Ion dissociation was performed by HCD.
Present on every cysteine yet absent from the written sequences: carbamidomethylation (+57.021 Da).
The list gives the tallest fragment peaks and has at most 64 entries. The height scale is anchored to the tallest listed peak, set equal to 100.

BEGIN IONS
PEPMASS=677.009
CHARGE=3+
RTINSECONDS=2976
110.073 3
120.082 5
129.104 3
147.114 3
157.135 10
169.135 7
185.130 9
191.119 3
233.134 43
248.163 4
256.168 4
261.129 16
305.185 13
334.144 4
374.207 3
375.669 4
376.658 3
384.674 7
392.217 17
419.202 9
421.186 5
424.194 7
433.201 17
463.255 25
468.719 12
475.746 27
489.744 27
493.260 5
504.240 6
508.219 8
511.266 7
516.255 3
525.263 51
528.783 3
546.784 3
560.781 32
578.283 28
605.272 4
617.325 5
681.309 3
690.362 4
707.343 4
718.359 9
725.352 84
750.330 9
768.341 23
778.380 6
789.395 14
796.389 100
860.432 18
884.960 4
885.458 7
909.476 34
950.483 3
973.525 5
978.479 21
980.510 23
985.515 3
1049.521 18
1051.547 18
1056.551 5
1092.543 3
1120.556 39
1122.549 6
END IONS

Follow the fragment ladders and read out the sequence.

In neutral form, the 3+ precursor at m/z 677.009 has a mass of 2028.005 Da.

The y ions, taken from the C-terminus, build up from water plus a proton (19.018):
y1 147.114: +128.096 = K
y2 248.163: +101.049 = T
y3 305.185: +57.022 = G
y4 392.217: +87.032 = S
y5 463.255: +71.038 = A
y6 578.283: +115.028 = D
y7 725.352: +147.069 = F
y8 796.389: +71.037 = A
y9 909.476: +113.087 = L/I
y10 980.510: +71.034 = A
y11 1051.547: +71.037 = A
The gap from the last y ion to the whole peptide (MH+) is 977.47, which corresponds to an unread stretch

b ions read from the N-terminal end; the starting point is a proton (1.007):
b2 261.129: +260.122 = a gap, perhaps L/I + M(+15.99), or P + Y
b? 681.309: +420.180 = an unread stretch
b? 768.341: +87.032 = S
b? 978.479: +210.138 = a gap, perhaps L/I + P
b? 1049.521: +71.042 = A
b? 1120.556: +71.035 = A

These singly charged ions give only part of the sequence: [260.122][420.180]S[210.138]AALAFDASGTK. Mass does not tell L from I, so L stands for either.

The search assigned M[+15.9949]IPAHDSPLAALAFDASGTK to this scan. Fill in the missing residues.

The gap of 260.122 is M[+15.9949]I, calculated 260.119.
The gap of 420.180 is PAHD, calculated 420.176.
The gap of 210.138 is PL, calculated 210.137.
Peptide mass: 2027.999 Da (calculated).

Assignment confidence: 0.99
Identified fragments: 110.073: Imm-H, 120.082: Imm-F, 129.104: y1-H2O, 147.114: y1, 157.135: internal LA-CO, 185.130: internal LA, 233.134: a2, 248.163: y2, 256.168: internal LAA, 261.129: b2, 305.185: y3, 334.144: internal AFD, 374.207: y4-H2O, 375.669: b7-H2O++, 384.674: b7++, 392.217: y4, 421.186: internal PAHD, 424.194: b8-H2O++, 433.201: b8++, 463.255: y5, 489.744: b9++, 508.219: internal PAHDS, 516.255: b10-H2O++, 525.263: b10++, 560.781: b11++, 578.283: y6, 605.272: internal PAHDSP, 617.325: b12++, 681.309: b6, 707.343: y7-H2O, 725.352: y7, 750.330: b7-H2O, 768.341: b7, 778.380: y8-H2O, 796.389: y8, 884.960: y18++, 885.458: y18++ isotope, 909.476: y9, 950.483: a9, 978.479: b9, 980.510: y10, 985.515: b10-CH4SO, 1049.521: b10, 1051.547: y11, 1056.551: b11-CH4SO, 1120.556: b11